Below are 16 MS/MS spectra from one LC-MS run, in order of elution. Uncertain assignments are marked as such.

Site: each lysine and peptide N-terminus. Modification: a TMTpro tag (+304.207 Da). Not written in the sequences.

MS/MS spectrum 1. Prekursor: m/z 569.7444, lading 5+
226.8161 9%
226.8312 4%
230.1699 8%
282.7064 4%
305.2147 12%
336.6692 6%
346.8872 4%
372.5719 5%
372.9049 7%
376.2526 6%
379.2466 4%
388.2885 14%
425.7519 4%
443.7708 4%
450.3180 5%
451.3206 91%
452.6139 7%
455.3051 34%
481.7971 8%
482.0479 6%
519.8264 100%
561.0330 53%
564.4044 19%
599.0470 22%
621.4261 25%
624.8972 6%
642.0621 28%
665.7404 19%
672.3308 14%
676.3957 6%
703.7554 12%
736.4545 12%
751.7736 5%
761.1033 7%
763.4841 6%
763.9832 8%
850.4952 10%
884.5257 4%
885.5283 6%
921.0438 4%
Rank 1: ATKEPIKNEANN[Deamidated]GLK
Posterior probability: 0.98
Modifications: deamidation on N12
Theoretical neutral mass: 2843.6863 Da
Mass error: -0.2 ppm
Ions assigned:
m/z 282.7064: y2^2
m/z 305.2147: intact tag
m/z 376.2526: b1
m/z 425.7519: y5^2
m/z 451.3206: y1
m/z 455.3051: b3^2
m/z 519.8264: b4^2
m/z 561.0330: b7^3
m/z 564.4044: y2
m/z 599.0470: b8^3
m/z 621.4261: y3
m/z 624.8972: b6^2
m/z 642.0621: b9^3
m/z 665.7404: b10^3
m/z 676.3957: internal-KNE
m/z 703.7554: b11^3
m/z 736.4545: y4
m/z 761.1033: b13^3
m/z 850.4952: y5

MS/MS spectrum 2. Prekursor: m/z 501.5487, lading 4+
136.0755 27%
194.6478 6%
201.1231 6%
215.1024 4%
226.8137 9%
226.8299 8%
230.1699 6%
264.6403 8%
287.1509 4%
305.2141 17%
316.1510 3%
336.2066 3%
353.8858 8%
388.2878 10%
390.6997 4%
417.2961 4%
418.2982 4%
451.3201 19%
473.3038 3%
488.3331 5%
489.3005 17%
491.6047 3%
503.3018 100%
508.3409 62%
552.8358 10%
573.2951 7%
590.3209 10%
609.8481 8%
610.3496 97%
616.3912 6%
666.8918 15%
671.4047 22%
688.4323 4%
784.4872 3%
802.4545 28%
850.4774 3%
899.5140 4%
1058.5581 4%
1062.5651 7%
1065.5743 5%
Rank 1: D[Dehydrated]GNKVDLYGK
Posterior probability: 0.85
Modifications: dehydration on D1
Theoretical neutral mass: 2002.1669 Da
Mass error: -0.6 ppm
Ions assigned:
m/z 136.0755: imm. Y
m/z 215.1024: internal-VD
m/z 305.2141: intact tag
m/z 336.2066: y3^2
m/z 451.3201: y1
m/z 503.3018: b4^2
m/z 508.3409: y2
m/z 552.8358: b5^2
m/z 573.2951: b3
m/z 610.3496: b6^2
m/z 666.8918: b7^2
m/z 671.4047: y3
m/z 784.4872: y4
m/z 899.5140: y5

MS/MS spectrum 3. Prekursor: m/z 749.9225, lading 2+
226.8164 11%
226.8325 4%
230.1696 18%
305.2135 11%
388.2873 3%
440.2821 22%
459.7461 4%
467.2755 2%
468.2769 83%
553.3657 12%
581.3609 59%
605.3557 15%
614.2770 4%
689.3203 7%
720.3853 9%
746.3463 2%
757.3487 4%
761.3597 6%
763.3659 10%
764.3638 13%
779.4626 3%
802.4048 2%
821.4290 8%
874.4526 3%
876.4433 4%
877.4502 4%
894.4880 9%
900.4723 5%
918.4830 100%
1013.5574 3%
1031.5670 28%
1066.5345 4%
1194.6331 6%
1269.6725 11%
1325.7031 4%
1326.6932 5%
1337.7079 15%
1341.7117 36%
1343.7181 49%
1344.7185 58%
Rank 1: YLPTDN[Ammonia-loss]GK
Posterior probability: 0.75
Ions assigned:
m/z 305.2135: intact tag
m/z 440.2821: a1
m/z 459.7461: y6^2
m/z 468.2769: b1
m/z 553.3657: a2
m/z 581.3609: b2
m/z 605.3557: y3
m/z 720.3853: y4
m/z 779.4626: b4
m/z 821.4290: y5
m/z 894.4880: b5
m/z 900.4723: y6-18
m/z 918.4830: y6
m/z 1013.5574: y7-18
m/z 1031.5670: y7

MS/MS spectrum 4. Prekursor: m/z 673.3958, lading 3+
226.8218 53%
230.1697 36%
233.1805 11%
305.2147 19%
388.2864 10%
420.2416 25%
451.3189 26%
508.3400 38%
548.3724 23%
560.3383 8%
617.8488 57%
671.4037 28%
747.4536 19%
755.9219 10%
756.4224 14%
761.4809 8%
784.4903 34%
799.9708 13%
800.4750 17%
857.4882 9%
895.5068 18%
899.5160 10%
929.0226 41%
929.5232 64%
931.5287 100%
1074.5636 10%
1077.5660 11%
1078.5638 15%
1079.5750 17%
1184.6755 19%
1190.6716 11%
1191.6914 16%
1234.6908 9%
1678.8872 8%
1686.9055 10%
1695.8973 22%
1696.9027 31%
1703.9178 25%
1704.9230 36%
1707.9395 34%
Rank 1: DGN[Ammonia-loss]KLDLYGK
Posterior probability: 0.70
Ions assigned:
m/z 305.2147: intact tag
m/z 420.2416: b1
m/z 451.3189: y1
m/z 508.3400: y2
m/z 560.3383: b5^2
m/z 617.8488: b6^2
m/z 671.4037: y3
m/z 755.9219: b8^2
m/z 756.4224: b8^2 13C
m/z 784.4903: y4
m/z 799.9708: y9^2
m/z 800.4750: y9^2 13C
m/z 899.5160: y5
m/z 1234.6908: b6

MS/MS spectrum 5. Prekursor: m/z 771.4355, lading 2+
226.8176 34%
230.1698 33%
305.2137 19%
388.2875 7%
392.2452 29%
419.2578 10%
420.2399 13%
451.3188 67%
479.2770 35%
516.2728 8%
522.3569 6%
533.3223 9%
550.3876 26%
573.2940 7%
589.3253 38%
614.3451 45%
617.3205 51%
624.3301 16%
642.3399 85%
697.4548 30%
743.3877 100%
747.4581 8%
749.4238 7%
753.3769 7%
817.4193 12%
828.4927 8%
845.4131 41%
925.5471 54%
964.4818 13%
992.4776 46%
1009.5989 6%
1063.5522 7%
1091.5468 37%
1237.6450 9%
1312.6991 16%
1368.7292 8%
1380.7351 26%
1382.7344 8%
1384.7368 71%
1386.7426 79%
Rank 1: DNT[Dehydrated]PMFVK
Posterior probability: 0.60
Runners-up: D[Dehydrated]NTPMFVK (confidence 0.10)
These differ only in where the modification sits.
Ions assigned under the best match:
m/z 305.2137: intact tag
m/z 392.2452: a1
m/z 420.2399: b1
m/z 451.3188: y1
m/z 516.2728: b2-18
m/z 550.3876: y2
m/z 589.3253: a3
m/z 617.3205: b3
m/z 697.4548: y3
m/z 817.4193: a5
m/z 828.4927: y4
m/z 845.4131: b5
m/z 925.5471: y5
m/z 964.4818: a6
m/z 992.4776: b6
m/z 1063.5522: a7
m/z 1091.5468: b7

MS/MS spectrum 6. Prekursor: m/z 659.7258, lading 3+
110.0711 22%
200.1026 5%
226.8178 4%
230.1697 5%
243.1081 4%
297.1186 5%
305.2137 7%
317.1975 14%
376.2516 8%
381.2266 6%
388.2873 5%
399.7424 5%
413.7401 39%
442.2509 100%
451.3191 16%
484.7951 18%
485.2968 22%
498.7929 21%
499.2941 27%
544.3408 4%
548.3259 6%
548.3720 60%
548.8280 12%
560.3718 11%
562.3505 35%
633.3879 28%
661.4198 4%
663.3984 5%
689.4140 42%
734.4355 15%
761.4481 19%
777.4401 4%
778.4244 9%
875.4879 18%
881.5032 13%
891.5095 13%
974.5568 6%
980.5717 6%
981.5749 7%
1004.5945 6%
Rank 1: ASVAQNVILNET[Dehydrated]K
Posterior probability: 0.50
Runners-up: ASVAQNVILNE[Dehydrated]TK (confidence 0.30)
These differ only in where the modification sits.
Ions assigned under the best match:
m/z 305.2137: intact tag
m/z 376.2516: b1
m/z 451.3191: y1
m/z 544.3408: b3-18
m/z 562.3505: b3
m/z 633.3879: b4
m/z 663.3984: y3
m/z 761.4481: b5
m/z 777.4401: y4
m/z 875.4879: b6
m/z 974.5568: b7

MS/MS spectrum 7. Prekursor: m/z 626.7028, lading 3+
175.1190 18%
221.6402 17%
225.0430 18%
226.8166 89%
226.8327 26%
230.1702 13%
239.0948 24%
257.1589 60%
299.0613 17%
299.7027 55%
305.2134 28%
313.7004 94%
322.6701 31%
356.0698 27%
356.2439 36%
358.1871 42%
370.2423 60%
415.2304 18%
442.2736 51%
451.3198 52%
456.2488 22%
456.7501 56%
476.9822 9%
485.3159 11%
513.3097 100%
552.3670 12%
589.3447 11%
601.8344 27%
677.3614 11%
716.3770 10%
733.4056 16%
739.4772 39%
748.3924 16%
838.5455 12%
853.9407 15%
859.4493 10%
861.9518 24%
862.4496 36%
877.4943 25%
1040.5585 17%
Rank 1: HALIVYD[Dehydrated]DLTK
Posterior probability: 0.45
Runners-up: HALIVYDD[Dehydrated]LTK (confidence 0.45)
These differ only in where the modification sits.
Protein match: ATP synthase subunit alpha (atpA, Q6MGM5)
Ions assigned under the best match:
m/z 221.6402: b1^2
m/z 257.1589: b2^2
m/z 305.2134: intact tag
m/z 313.7004: b3^2
m/z 370.2423: b4^2
m/z 442.2736: b1
m/z 451.3198: y1
m/z 485.3159: a2
m/z 513.3097: b2
m/z 552.3670: y2
m/z 739.4772: b4
m/z 838.5455: b5
m/z 877.4943: y5
m/z 1040.5585: y6

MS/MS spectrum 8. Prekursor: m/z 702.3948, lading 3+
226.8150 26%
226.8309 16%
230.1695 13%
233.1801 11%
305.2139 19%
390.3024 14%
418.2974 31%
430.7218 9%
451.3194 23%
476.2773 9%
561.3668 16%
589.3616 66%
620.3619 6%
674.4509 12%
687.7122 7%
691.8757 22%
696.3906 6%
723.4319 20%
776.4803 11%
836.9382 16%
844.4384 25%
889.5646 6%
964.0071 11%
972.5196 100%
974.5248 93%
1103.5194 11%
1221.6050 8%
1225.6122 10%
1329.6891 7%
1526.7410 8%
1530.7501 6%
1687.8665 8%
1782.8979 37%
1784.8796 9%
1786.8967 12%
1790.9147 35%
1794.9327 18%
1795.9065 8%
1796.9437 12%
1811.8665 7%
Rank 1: ITTGVLLNEDGSQK + a sodium ion in place of a proton (+21.982 Da) (site open)
Posterior probability: 0.90
Protein match: DNA-directed RNA polymerase subunit beta (rpoB, Q6MJ09)
Ions assigned:
m/z 305.2139: intact tag
m/z 390.3024: a1
m/z 418.2974: b1
m/z 430.7218: y5^2
m/z 451.3194: y1
m/z 561.3668: y2-18
m/z 696.3906: precursor-18^3
m/z 723.4319: y4
m/z 776.4803: b5
m/z 844.4384: y13^2
m/z 889.5646: b6
m/z 1103.5194: y7
m/z 1329.6891: y9
m/z 1687.8665: y13

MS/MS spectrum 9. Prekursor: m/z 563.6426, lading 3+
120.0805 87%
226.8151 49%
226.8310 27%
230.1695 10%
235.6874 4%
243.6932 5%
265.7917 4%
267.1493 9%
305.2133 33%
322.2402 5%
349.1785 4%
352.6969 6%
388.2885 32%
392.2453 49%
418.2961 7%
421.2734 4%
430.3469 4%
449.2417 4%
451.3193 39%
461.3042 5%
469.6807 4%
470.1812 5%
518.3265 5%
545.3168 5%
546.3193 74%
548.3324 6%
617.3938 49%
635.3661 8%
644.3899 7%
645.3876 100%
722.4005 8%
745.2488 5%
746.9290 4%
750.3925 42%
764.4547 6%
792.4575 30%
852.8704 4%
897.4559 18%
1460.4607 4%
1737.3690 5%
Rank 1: SPGVFFDSD[Dehydrated]K
Posterior probability: 0.80
Runners-up: SPGVFFDS[Dehydrated]DK (confidence 0.05)
These differ only in where the modification sits.
Ions assigned under the best match:
m/z 120.0805: imm. F
m/z 305.2133: intact tag
m/z 392.2453: b1
m/z 451.3193: y1
m/z 461.3042: a2
m/z 518.3265: a3
m/z 546.3193: b3
m/z 548.3324: y2
m/z 617.3938: a4
m/z 635.3661: y3
m/z 645.3876: b4
m/z 750.3925: y4
m/z 792.4575: b5
m/z 897.4559: y5

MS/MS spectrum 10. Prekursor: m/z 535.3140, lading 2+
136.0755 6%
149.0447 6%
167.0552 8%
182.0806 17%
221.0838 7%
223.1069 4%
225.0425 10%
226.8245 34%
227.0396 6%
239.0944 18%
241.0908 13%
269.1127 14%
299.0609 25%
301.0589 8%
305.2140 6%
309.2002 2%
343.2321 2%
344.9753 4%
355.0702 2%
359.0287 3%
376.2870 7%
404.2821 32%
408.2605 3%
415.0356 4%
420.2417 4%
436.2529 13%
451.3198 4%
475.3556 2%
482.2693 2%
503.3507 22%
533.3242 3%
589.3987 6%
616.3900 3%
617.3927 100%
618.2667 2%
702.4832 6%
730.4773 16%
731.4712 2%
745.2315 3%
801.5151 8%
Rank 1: VVNIASY
Posterior probability: 0.99
Modifications: only the fixed ones
Theoretical neutral mass: 1068.6140 Da
Mass error: -0.5 ppm
Specificity: one end was not made by the enzyme
Ions assigned:
m/z 136.0755: imm. Y
m/z 182.0806: y1
m/z 269.1127: y2
m/z 305.2140: intact tag
m/z 376.2870: a1
m/z 404.2821: b1
m/z 475.3556: a2
m/z 503.3507: b2
m/z 589.3987: a3
m/z 617.3927: b3
m/z 702.4832: a4
m/z 730.4773: b4
m/z 801.5151: b5

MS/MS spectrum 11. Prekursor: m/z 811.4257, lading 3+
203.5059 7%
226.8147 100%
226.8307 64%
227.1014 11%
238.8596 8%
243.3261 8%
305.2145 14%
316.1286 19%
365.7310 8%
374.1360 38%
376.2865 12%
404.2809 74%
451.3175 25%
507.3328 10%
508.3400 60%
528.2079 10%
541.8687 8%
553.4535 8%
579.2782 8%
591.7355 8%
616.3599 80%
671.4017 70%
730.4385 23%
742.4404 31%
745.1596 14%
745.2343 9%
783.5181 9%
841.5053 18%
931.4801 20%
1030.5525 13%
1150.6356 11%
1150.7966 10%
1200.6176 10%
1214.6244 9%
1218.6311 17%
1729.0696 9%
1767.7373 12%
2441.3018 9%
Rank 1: VPDPW[Dioxidation]VSTPEM[Oxidation]VAYGK
Posterior probability: 0.85
Modifications: dioxidation on W5 and oxidation on M11
Theoretical neutral mass: 2431.2590 Da
Mass error: -1.6 ppm
Protein match: Cytochrome c domain-containing protein (Bd0284, Q6MR17)
Ions assigned:
m/z 227.1014: internal-PE
m/z 305.2145: intact tag
m/z 316.1286: internal-PW[Dioxidation]
m/z 374.1360: internal-PEM[Oxidation]
m/z 376.2865: a1
m/z 404.2809: b1
m/z 451.3175: y1
m/z 508.3400: y2
m/z 528.2079: internal-PDPW[Dioxidation]
m/z 616.3599: b3
m/z 671.4017: y3
m/z 742.4404: y4
m/z 841.5053: y5
m/z 931.4801: b5
m/z 1030.5525: b6
m/z 1150.6356: y8-64
m/z 1200.6176: b8-18
m/z 1214.6244: y8
m/z 1218.6311: b8

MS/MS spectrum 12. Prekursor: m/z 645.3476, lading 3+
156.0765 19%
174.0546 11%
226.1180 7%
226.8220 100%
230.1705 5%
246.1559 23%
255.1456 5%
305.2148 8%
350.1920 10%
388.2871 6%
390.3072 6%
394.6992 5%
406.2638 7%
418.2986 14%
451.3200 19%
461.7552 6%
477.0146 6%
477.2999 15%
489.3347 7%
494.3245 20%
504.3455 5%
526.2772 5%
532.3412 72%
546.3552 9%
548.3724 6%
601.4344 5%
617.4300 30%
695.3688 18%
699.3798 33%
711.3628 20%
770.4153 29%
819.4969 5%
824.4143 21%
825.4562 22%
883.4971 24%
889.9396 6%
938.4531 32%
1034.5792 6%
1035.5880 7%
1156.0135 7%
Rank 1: TAW[Dioxidation]ENIIAPQLDAR
Posterior probability: 0.90
Modifications: dioxidation on W3
Theoretical neutral mass: 1933.0230 Da
Mass error: -1.0 ppm
Ions assigned:
m/z 246.1559: y2
m/z 305.2148: intact tag
m/z 350.1920: y6^2
m/z 406.2638: b1
m/z 477.2999: b2
m/z 695.3688: b3
m/z 699.3798: y6
m/z 770.4153: y7
m/z 824.4143: b4
m/z 883.4971: y8
m/z 938.4531: b5

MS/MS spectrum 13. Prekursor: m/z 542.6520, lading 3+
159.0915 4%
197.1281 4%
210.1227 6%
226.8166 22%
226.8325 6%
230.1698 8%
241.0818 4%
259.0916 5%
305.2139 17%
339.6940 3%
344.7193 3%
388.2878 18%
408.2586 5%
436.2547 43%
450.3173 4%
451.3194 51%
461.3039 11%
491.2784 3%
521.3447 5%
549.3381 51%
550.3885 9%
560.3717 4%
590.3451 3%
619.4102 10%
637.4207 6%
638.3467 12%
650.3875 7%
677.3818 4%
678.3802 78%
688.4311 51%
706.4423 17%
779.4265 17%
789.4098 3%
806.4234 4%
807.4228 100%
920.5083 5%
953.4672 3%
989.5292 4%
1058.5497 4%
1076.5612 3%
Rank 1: MLEEIS[Dehydrated]SVK
Posterior probability: 0.85
Runners-up: MLEEISS[Dehydrated]VK (confidence 0.05)
These differ only in where the modification sits.
Modifications: dehydration on S6
Theoretical neutral mass: 1624.9355 Da
Mass error: -0.8 ppm
Ions assigned under the best match:
m/z 241.0818: internal-EE-18
m/z 259.0916: internal-EE
m/z 305.2139: intact tag
m/z 344.7193: y4-18^2
m/z 408.2586: a1
m/z 436.2547: b1
m/z 451.3194: y1
m/z 521.3447: a2
m/z 549.3381: b2
m/z 550.3885: y2
m/z 619.4102: y3-18
m/z 637.4207: y3
m/z 650.3875: a3
m/z 678.3802: b3
m/z 688.4311: y4-18
m/z 706.4423: y4
m/z 779.4265: a4
m/z 789.4098: b4-18
m/z 807.4228: b4
m/z 920.5083: b5
m/z 989.5292: b6
m/z 1058.5497: b7-18
m/z 1076.5612: b7

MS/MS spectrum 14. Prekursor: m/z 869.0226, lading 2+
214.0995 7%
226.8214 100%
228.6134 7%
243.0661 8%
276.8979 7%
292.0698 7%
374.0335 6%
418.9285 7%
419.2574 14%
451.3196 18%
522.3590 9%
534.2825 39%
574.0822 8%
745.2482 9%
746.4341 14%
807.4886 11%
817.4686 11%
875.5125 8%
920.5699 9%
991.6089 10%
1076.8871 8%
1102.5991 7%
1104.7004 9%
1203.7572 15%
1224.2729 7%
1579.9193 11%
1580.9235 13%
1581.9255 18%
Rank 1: NN[Deamidated]VLALGDLAK
Posterior probability: 0.99
Modifications: deamidation on N2
Theoretical neutral mass: 1736.0329 Da
Mass error: -1.3 ppm
Ions assigned:
m/z 419.2574: b1
m/z 451.3196: y1
m/z 522.3590: y2
m/z 534.2825: b2
m/z 746.4341: b4
m/z 807.4886: y5
m/z 817.4686: b5
m/z 920.5699: y6
m/z 991.6089: y7
m/z 1102.5991: b8
m/z 1104.7004: y8
m/z 1203.7572: y9

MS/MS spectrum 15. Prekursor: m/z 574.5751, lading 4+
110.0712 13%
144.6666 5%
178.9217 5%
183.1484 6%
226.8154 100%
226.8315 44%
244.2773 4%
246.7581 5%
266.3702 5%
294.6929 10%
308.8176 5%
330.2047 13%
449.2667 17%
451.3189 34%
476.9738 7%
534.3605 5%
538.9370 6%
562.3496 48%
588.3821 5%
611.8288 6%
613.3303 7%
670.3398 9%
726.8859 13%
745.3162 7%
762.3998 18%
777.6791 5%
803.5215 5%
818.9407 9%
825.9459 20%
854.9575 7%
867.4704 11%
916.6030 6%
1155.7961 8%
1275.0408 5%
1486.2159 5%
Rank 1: GSLPIALDEVITDGHK, carrying a sodium ion in place of a proton (+21.982 Da) at an undetermined site
Posterior probability: 0.90
Ions assigned:
m/z 110.0712: imm. H
m/z 294.6929: y2^2
m/z 449.2667: b2
m/z 451.3189: y1
m/z 534.3605: a3
m/z 562.3496: b3
m/z 588.3821: y2
m/z 670.3398: y9^2
m/z 726.8859: y10^2
m/z 762.3998: y11^2
m/z 818.9407: y12^2
m/z 867.4704: y13^2

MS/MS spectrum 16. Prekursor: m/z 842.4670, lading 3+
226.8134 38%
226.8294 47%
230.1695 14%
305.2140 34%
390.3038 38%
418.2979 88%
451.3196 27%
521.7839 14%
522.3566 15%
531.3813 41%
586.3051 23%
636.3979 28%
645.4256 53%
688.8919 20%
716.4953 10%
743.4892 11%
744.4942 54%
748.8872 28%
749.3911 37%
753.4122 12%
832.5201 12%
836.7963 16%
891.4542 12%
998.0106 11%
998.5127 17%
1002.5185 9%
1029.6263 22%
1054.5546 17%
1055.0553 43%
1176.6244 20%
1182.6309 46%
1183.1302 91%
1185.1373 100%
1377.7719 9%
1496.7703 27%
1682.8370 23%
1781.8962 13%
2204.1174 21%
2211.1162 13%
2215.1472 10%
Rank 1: IINVVGEPIDEMGPVNAK + a sodium ion in place of a proton (+21.982 Da) (site open)
Posterior probability: 0.90
Protein match: ATP synthase subunit beta (atpD, Q6MGM7)
Ions assigned:
m/z 305.2140: intact tag
m/z 390.3038: a1
m/z 418.2979: b1
m/z 451.3196: y1
m/z 522.3566: y2
m/z 531.3813: b2
m/z 586.3051: y8^2
m/z 636.3979: y3
m/z 645.4256: b3
m/z 716.4953: a4
m/z 744.4942: b4
m/z 748.8872: y11^2
m/z 749.3911: y11^2 13C
m/z 832.5201: y5
m/z 836.7963: precursor-17^3
m/z 891.4542: y14^2
m/z 998.0106: y16^2
m/z 998.5127: y16^2 13C
m/z 1029.6263: b7
m/z 1054.5546: y17^2
m/z 1496.7703: y11
m/z 1682.8370: y13
m/z 1781.8962: y14

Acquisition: enzyme=trypsin. The experiment used Orbitrap Fusion Lumos as its mass spectrometer.